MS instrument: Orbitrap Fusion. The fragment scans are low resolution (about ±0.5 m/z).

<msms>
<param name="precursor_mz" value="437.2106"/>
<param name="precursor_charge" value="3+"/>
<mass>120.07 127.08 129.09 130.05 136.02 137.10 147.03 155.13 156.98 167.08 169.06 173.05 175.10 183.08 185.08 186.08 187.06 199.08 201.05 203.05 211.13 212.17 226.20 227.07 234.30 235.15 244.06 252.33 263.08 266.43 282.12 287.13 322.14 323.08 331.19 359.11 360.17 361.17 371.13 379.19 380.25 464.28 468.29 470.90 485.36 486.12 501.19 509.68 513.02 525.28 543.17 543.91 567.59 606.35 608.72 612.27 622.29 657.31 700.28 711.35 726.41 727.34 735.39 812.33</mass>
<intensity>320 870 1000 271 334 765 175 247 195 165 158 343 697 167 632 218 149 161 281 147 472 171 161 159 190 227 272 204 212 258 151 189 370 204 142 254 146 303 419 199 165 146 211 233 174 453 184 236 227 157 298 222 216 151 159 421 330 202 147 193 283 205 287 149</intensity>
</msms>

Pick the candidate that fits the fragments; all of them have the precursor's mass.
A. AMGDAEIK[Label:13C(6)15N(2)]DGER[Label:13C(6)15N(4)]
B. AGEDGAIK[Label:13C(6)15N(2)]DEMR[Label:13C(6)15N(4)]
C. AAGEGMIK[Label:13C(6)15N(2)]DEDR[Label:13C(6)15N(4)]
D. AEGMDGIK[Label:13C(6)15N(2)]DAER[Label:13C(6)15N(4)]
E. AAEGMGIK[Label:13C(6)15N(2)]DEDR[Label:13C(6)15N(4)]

The answer is A.

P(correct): 99%
Assignments: 167.08 y1-H2O, 175.10 a2, 185.08 y1, 203.05 b2, 371.13 y3, 468.29 y8²⁺, 486.12 y4, 622.29 y5, 735.39 y6